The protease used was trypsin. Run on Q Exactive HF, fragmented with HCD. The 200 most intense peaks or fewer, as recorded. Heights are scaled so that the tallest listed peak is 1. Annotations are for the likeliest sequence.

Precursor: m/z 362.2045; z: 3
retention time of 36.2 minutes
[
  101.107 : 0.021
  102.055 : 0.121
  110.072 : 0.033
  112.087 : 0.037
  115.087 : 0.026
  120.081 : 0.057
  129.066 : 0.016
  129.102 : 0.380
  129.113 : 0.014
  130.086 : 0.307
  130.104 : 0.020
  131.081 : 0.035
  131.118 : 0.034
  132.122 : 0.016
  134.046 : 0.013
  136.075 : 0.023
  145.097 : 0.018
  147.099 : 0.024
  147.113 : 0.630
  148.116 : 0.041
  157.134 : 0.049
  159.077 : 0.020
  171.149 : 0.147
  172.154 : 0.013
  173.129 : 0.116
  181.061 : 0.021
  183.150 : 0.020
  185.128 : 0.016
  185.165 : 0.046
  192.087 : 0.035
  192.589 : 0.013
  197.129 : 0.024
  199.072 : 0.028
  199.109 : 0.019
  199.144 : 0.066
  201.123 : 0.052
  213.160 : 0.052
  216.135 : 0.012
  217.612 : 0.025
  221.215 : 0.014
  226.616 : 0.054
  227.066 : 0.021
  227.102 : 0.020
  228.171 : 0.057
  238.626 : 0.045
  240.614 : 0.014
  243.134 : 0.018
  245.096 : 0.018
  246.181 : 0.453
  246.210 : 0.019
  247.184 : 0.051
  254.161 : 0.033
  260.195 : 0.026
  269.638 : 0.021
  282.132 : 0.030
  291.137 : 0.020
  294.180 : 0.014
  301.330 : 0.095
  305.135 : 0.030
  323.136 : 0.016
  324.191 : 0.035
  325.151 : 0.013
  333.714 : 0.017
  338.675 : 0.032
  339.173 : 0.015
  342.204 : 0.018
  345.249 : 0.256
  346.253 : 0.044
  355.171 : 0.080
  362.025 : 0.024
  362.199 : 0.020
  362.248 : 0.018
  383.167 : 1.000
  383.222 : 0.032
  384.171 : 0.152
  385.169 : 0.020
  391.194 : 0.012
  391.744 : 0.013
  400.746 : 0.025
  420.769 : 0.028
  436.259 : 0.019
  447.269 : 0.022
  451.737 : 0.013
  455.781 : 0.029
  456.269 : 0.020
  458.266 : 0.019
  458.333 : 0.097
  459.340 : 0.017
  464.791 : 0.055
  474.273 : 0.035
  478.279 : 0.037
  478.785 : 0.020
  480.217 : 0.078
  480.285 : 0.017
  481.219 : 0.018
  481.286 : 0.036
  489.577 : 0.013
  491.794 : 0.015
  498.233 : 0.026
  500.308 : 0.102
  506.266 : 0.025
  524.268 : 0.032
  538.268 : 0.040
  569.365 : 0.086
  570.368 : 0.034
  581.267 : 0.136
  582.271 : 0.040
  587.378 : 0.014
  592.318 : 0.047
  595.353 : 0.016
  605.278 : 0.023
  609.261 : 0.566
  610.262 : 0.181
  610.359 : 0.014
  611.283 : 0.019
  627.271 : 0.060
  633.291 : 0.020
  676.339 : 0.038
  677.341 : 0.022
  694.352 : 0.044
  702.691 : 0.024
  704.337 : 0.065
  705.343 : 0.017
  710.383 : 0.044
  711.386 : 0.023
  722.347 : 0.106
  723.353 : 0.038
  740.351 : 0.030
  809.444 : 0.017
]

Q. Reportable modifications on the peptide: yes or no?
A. No, none to report.

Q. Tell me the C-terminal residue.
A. That is lysine (K).

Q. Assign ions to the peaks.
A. 147.113: y1 +K, 246.181: y2 +V, 345.249: y3 +V, 173.129: y3^2, 458.333: y4 +L, 587.378: y5 +E, 420.769: y7^2 +RP, 478.279: y8^2 +D, 498.233: b4, 627.271: b5 +E, 740.351: b6 +L, 129.102: y1-H2O, 130.086: y1-NH3, 228.171: y2-H2O, 569.365: y5-H2O, 333.714: y6-H2O^2, 227.066: b2-H2O, 383.167: b3-H2O, 192.087: b3-H2O^2, 480.217: b4-H2O, 240.614: b4-H2O^2, 609.261: b5-H2O, 305.135: b5-H2O^2, 722.347: b6-H2O, 102.055: a1, 171.149: internal-VV-CO, 185.165: internal-LV-CO, 199.109: internal-PE-CO, 199.144: internal-VV, 213.160: internal-LV, 227.102: internal-PE, 243.134: internal-EL, 254.161: internal-RP, 324.191: internal-ELV-H2O, 342.204: internal-ELV, 101.107: immonium K, 112.087: immonium R-NH3, 129.113: immonium R, 130.104: y1-H2O+i, 148.116: y1+i, 172.154: internal-VV-CO+i, 192.589: b3-H2O^2+i, 247.184: y2+i, 346.253: y3+i, 384.171: b3-H2O+i, 459.340: y4+i, 478.785: y8^2+i, 481.219: b4-H2O+i, 570.368: y5-H2O+i, 610.262: b5-H2O+i, 723.353: b6-H2O+i

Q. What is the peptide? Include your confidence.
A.
1. EDRPELVVK, 99%

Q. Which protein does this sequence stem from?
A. Protein SCAI (Scai, Q8C8N2), residues 169 to 177.

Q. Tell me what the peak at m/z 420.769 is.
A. m/z 420.769 represents y7^2, namely the last 7 residues (RPELVVK), charge 2+.

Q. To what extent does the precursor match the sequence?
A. Calculated m/z: 362.2048; error: -0.7 ppm.

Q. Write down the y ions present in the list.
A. y1, y2, y3, y4, y5, y7 and y8.